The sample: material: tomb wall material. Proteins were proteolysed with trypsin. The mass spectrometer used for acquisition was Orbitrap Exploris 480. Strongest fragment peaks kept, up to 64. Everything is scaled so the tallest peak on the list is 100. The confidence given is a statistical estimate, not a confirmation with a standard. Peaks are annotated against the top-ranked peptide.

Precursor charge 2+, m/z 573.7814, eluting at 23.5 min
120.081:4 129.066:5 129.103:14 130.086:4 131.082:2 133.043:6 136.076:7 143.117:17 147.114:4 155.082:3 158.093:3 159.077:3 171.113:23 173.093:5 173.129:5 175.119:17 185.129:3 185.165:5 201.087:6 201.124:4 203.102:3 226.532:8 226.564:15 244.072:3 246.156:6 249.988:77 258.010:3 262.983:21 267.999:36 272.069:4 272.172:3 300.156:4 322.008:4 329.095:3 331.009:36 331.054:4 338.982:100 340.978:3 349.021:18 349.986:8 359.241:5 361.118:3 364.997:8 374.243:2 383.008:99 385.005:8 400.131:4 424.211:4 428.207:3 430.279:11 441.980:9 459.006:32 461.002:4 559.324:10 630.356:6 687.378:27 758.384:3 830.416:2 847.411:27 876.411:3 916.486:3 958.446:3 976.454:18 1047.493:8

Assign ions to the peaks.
{"175.12": "y1 +R", "246.16": "y2 +A", "359.24": "y3 +L", "430.28": "y4 +A", "559.32": "y5 +E", "630.36": "y6 +A", "687.38": "y7 +G", "847.41": "y8 +C[Carbamidomethyl]", "424.21": "y8++", "976.45": "y9 +E", "1047.49": "y10 +A", "171.11": "b2 +VA", "300.16": "b3 +E", "158.09": "y1-NH3", "958.45": "y9-H2O", "143.12": "a2", "361.12": "int AEC[Carbamidomethyl]", "133.04": "imm. C(cam)"}

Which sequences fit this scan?
VAEC[Carbamidomethyl]GAEALAR (0.99)